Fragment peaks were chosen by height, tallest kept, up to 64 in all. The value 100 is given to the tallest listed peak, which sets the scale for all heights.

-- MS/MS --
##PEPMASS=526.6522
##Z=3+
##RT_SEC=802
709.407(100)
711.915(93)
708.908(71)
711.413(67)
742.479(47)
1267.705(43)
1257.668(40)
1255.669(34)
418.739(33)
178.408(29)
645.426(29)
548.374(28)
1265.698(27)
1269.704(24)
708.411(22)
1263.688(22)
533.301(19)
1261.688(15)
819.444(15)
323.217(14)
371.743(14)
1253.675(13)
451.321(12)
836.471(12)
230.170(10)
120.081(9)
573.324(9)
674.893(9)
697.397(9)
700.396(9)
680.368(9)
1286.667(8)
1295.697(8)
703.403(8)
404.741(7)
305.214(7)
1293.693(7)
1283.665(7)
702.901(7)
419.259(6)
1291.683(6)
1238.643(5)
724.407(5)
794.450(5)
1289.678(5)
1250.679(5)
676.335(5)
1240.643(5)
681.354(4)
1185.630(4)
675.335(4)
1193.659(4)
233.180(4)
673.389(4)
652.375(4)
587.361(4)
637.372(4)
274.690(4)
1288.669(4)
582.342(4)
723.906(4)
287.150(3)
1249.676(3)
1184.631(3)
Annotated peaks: 451.321 [y1], 548.374 [y2], 274.690 [y2++], 645.426 [y3], 323.217 [y3++], 742.479 [y4], 371.743 [y4++], 419.259 [b1], 533.301 [b2], 680.368 [b3], 836.471 [b4], 418.739 [b4++], 819.444 [b4-NH3], 652.375 [a3], 120.081 [F immonium], 305.214 [intact tag]
Match: [TMTpro]-NNFRPPPK[TMTpro]
Confidence in the match: high
Theoretical neutral mass: 1576.9335 Da; Matched intensity: 25%; Cleavages seen: 7 of 7; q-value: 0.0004; Protein: Dimethyladenosine transferase (DIMT1, Q9UNQ2); Location: 194-201; Observed mass: 1576.935 Da; Stretches of unproven order: none

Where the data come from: The sample originates from Homo sapiens. Conditions of this sample: strain: HCT116; material: cell lysate; extract: soluble fraction after 48-58 °C heat gradient; multiplexed treatments: water control, O-acetyl-ADP-ribose, ADP-ribose, nicotinamide, NAD, AMP (1 mM each). Protease: trypsin. The measurements used Orbitrap Fusion Lumos as the mass spectrometer and HCD for fragmentation.